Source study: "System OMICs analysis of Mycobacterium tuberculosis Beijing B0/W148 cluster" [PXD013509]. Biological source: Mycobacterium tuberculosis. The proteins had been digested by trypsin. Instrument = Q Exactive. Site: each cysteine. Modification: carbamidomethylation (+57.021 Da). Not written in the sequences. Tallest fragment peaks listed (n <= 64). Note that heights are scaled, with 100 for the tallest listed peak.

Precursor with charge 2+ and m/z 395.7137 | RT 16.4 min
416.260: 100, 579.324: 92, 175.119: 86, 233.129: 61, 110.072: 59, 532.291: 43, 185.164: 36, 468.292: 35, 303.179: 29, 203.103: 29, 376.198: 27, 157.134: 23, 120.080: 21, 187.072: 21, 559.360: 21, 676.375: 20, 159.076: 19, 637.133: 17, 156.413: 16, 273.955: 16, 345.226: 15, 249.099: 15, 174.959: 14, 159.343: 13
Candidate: GGPYLQR (99%)
Formula: C35H55N11O10
Theoretical neutral mass: 789.4133 Da
Precursor error: -0.6 ppm
Intensity explained: 40%
Cleavages seen: 5 of 6
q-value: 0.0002
Neutral mass: 789.413 Da
Marked peaks:
y1: 175.119
y2: 303.179
y3: 416.260
y4: 579.324
y5: 676.375